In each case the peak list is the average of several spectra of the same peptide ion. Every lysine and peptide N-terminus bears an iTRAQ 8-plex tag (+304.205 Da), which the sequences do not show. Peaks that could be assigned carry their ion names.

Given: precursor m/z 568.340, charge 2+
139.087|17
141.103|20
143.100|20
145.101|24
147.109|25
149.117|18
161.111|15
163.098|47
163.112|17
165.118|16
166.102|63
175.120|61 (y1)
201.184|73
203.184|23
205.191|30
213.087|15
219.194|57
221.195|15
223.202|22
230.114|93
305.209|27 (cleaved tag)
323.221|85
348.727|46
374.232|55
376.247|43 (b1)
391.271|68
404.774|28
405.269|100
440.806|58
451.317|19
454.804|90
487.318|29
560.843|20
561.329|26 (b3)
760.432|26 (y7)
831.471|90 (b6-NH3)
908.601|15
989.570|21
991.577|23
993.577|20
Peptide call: AANVTSIR (probable, 90%)
Molecular formula: C41[13C]7H86N15[15N]O15
Matched intensity: 17%
Backbone bonds with an ion: 3 of 7
Organism: Escherichia coli
Order taken from the database: A2-N3, V4-I7

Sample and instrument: The sample material stems from Escherichia coli. For these spectra the fragmentation method was HCD.